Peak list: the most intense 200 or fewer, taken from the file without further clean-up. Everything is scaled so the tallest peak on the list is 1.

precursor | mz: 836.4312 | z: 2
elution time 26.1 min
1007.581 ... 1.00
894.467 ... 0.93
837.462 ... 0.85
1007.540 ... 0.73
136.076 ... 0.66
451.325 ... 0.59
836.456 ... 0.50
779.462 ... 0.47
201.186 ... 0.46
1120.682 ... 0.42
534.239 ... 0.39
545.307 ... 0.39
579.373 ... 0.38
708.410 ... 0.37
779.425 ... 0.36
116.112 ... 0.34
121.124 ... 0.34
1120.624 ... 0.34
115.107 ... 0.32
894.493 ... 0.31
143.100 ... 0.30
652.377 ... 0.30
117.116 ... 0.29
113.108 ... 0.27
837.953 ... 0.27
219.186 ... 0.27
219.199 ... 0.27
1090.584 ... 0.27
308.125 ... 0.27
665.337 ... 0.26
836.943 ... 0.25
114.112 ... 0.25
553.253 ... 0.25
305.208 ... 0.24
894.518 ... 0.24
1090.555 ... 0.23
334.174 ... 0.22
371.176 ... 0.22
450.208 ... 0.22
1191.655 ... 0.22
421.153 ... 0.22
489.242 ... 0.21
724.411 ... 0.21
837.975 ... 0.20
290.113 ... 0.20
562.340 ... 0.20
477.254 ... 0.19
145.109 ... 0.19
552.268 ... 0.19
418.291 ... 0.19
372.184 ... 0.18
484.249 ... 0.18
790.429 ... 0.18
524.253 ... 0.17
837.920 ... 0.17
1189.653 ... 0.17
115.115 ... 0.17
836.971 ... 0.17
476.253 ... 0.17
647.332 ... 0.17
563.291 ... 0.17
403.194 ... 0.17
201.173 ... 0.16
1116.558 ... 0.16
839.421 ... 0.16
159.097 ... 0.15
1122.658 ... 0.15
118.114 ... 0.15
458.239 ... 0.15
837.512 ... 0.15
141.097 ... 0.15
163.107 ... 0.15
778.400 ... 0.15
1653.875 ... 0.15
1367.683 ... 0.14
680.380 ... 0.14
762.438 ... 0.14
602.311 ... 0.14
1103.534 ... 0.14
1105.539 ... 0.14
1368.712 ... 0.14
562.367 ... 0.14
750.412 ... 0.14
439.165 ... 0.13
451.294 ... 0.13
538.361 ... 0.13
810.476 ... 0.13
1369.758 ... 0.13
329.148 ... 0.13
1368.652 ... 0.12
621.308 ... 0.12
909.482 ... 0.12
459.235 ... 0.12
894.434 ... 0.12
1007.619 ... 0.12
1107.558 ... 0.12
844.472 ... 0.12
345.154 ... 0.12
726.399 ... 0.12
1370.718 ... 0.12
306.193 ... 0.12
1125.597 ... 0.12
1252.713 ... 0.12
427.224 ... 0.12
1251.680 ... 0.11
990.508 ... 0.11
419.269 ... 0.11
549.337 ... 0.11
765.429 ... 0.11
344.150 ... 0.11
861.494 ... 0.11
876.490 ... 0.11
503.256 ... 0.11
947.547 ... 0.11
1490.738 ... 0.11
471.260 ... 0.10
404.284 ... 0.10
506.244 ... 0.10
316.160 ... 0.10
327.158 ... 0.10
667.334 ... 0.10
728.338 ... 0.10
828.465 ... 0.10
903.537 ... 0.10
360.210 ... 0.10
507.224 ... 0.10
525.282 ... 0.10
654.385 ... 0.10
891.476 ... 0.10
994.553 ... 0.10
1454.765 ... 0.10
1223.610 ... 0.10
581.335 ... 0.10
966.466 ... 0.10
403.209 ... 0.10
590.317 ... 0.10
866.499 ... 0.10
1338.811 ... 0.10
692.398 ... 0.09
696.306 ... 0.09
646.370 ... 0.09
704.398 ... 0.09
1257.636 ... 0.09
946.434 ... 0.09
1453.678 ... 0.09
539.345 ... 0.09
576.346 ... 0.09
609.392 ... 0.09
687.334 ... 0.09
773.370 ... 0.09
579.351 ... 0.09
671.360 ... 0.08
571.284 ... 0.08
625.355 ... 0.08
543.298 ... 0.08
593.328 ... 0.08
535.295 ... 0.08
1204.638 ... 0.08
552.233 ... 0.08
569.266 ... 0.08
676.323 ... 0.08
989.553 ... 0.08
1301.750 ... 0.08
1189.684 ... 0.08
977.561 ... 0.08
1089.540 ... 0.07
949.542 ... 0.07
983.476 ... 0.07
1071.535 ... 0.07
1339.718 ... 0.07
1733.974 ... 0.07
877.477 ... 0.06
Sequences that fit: {"IGYSMILDAEQK[+304.2054]": "99%"}
Molecular formula: C67[13C]7H122N17[15N]O23S | Precursor error: -22.6 ppm | Share of listed intensity explained: 34% | Bonds covered: 9 of 11 | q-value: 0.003 | Neutral mass: 1670.848 Da
Peaks accounted for: 113.108 (tag reporter), 114.112 (tag reporter), 115.107 (tag reporter), 115.115 (tag reporter), 116.112 (tag reporter), 117.116 (tag reporter), 118.114 (tag reporter), 136.076 (Y immonium), 290.113 (internal GYS-H2O), 305.208 (tag ion), 306.193 (a3), 308.125 (internal GYS), 316.160 (b3-H2O), 329.148 (internal AEQ), 334.174 (b3), 403.194 (b4-H2O), 439.165 (internal GYSM), 451.325 (y1), 524.253 (a5), 534.239 (b5-H2O), 552.268 (b5), 562.340 (y2-NH3), 579.373 (y2), 647.332 (b6-H2O), 665.337 (b6), 708.410 (y3), 750.412 (a7), 762.438 (y4-NH3), 778.400 (b7), 779.462 (y4), 836.456 (precursor^2), 836.971 (precursor^2 13C), 876.490 (y5-H2O), 877.477 (y5-NH3), 894.493 (y5), 946.434 (b9-H2O), 989.553 (y6-H2O), 990.508 (y6-NH3), 1007.581 (y6), 1120.624 (y7), 1251.680 (y8)

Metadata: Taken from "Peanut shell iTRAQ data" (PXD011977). The sample was prepared from Arachis hypogaea. The sample: run type: fraction series; material: shell; extract: high-pH reversed-phase peptide fraction; itraq channels: mixed treatment conditions. The protein sample was treated with trypsin for digestion. Data were collected on TripleTOF 5600.